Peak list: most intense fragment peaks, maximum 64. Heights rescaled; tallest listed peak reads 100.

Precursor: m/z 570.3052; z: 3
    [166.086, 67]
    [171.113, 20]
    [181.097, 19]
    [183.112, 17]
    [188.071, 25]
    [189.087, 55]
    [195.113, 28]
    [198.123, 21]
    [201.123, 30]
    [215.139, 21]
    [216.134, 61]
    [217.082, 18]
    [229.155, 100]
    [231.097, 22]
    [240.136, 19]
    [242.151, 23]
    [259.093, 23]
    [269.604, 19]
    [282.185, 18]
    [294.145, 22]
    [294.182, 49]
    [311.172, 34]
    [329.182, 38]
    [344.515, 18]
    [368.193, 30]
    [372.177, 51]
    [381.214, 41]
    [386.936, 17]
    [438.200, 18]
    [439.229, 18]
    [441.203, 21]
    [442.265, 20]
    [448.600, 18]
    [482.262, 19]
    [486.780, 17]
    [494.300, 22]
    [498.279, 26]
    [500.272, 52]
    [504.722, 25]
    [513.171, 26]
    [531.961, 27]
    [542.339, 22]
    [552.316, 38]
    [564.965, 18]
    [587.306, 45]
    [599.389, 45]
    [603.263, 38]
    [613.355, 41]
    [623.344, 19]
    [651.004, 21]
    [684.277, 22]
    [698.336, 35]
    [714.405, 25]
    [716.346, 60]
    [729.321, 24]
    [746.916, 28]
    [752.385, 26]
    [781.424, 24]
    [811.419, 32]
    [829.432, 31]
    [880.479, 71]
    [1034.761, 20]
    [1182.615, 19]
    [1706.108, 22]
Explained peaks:
- 166.086: y1 +F
- 294.182: y2 +K
- 381.214: y3 +S
- 494.300: y4 +L
- 623.344: y5 +E
- 752.385: y6 +E
- 880.479: y7 +K
- 746.916: y12^2
- 498.279: y12^3
- 531.961: y13^3 +T
- 217.082: b2 +DT
- 603.263: b5 +KEE
- 716.346: b6 +L
- 829.432: b7 +I
- 698.336: b6-H2O
- 811.419: b7-H2O
- 189.087: a2
- 372.177: internal EEL
- 500.272: internal KEEL
Top candidate: DTKEELIKEELSKF
Conf.: 0.99
Chemical formula: C76H125N17O27
Monoisotopic mass: 1707.8931 Da
Bond coverage: 11 of 13
Species: Caenorhabditis elegans

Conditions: Species: Caenorhabditis elegans. Recorded for this sample: strain: syp-4::ha(ie29); gfp::cosa-1(meIs8); genotype: HA-tagged SYP-4, GFP-tagged COSA-1; material: meiotic nuclei from germline; time: young adult (48 hours after L1); medium: peptone-enriched nematode growth medium with E. coli OP50; treatment: bait: anti-HA antibody (SYP-4::HA); extract: anti-HA immunoprecipitation, in-gel digestion. Digestion enzyme: chymotrypsin.